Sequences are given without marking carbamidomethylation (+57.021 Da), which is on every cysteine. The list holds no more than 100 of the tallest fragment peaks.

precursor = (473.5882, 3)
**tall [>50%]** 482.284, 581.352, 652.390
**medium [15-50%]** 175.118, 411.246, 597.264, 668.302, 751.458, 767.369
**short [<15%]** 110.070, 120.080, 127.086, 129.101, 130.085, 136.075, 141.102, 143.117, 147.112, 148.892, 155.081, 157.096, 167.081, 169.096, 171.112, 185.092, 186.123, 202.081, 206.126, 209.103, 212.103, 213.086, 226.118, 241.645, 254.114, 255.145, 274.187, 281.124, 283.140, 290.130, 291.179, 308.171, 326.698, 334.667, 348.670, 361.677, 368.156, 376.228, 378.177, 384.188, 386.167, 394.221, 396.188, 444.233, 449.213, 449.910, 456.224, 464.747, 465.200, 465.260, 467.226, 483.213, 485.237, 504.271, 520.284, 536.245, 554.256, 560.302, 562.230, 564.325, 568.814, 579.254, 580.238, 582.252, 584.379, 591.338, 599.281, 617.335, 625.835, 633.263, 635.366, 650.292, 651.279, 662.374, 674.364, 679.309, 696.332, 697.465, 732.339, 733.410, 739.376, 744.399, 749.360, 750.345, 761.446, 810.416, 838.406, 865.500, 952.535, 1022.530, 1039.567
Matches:
* APGGPSSNVAVAHVR [confident, 99%]
Mods: none; Monoisotopic mass: 1417.7426 Da; Share of listed intensity explained: 80%; From protein: Fructokinase-like 1 (KIW84_076637, A0A9D5A3R4); Protein positions: 139-153; Precursor neutral mass: 1417.743 Da
Fragment matches:
110.07	Imm-H
127.09	internal-PG-CO
141.10	a2
143.12	internal-VA-CO
155.08	internal-PG
157.10	internal-PS-CO
167.08	internal-PS-H2O
169.10	b2
171.11	internal-VA
175.12	y1
185.09	internal-PS
202.08	internal-SN
206.13	y3++
209.10	internal-AH
212.10	internal-PGG
226.12	b3
241.65	y4++
255.15	a4
274.19	y2
283.14	b4
291.18	y5++
308.17	internal-VAH
326.70	y6++
376.23	y7++
386.17	internal-PSSN
394.22	y3-NH3
396.19	internal-PGGPS
411.25	y3
449.21	b6-H2O
449.91	y14+++
465.26	y4-NH3
467.23	b6
482.28	y4
485.24	internal-PSSNV
520.28	y10++
536.25	b7-H2O
554.26	b7
560.30	y11-NH3++
564.33	y5-NH3
568.81	y11++
581.35	y5
625.84	y13++
635.37	y6-NH3
650.29	b8-H2O
651.28	b8-NH3
652.39	y6
668.30	b8
674.36	y14++
739.38	a9
749.36	b9-H2O
750.35	b9-NH3
751.46	y7
767.37	b9
810.42	a10
838.41	b10
865.50	y8
952.54	y9
1022.53	y10-NH3
1039.57	y10

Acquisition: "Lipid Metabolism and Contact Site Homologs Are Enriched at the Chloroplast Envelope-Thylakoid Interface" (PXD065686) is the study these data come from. Organism of origin: Lathyrus oleraceus. Recorded for this sample: material: chloroplast membrane fraction; extract: sucrose gradient membrane fraction, in-gel tryptic digest. Protease: trypsin. Tandem mass spectra were obtained on Orbitrap Eclipse.